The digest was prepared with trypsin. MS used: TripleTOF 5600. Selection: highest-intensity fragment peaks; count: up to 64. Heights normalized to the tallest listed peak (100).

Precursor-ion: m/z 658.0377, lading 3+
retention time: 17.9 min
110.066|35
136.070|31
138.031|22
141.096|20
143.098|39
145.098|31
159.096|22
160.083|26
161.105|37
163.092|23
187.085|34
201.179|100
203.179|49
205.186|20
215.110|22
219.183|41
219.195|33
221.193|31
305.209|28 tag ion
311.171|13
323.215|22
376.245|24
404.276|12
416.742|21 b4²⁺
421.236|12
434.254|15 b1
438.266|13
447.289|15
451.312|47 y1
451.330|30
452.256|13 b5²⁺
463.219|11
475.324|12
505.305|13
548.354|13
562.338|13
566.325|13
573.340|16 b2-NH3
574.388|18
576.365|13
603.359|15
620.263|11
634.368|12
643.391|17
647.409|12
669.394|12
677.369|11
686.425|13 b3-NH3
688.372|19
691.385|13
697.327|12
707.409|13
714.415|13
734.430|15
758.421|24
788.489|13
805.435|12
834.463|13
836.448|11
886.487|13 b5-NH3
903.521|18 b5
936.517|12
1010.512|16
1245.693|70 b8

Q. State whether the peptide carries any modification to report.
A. Yep: an iTRAQ 8-plex tag on the N-terminus and an iTRAQ 8-plex tag on K11.

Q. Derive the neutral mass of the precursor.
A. Evaluating 3 × (m/z − 1.00728) gives 1971.091 Da.

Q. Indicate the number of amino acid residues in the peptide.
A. It contains 11 residues.

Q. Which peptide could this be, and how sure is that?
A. (itraq8)-ERLEAINDEFK(itraq8) (confidence 0.95)